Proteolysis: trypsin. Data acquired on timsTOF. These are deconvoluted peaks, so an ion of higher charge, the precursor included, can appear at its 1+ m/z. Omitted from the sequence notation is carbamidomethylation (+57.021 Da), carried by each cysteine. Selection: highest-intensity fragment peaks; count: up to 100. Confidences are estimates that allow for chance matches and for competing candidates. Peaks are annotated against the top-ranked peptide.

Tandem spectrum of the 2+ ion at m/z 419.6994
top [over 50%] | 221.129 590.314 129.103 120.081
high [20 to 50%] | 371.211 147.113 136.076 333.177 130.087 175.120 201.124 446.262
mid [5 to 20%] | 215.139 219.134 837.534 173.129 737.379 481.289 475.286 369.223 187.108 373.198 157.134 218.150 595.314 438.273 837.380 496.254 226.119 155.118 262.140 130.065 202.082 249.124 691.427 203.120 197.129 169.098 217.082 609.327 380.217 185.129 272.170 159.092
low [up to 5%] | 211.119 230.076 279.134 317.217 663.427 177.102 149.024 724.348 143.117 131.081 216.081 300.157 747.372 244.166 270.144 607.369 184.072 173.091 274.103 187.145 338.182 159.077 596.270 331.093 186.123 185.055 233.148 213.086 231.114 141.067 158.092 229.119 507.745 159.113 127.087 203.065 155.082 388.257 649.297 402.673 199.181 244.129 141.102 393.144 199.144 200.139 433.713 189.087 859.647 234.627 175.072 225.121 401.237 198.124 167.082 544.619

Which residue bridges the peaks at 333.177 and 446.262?
The residue matching the gap of 113.085 is leucine or isoleucine (L/I), residue mass 113.084.

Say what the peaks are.
147.11 y1+, 262.14 y2+, 333.18 y3+, 446.26 y4+, 609.33 y5+, 724.35 y6+, 230.08 b2+, 393.14 b3+, 129.10 y1-H2O+, 130.09 y1-NH3+, 244.13 y2-H2O+, 202.08 a2+, 136.08 imm Y

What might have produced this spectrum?
NDYLADK
Estimated confidence: 99%
Alternative assignments: none close

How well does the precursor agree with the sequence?
The mass error is -3.1 ppm, as the calculated m/z is 419.7007.

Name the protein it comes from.
Elongation factor 1-beta (Eef1b, O70251), residues 16 to 22 (other genes whose proteins hold it: 1).

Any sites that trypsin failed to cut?
None were missed.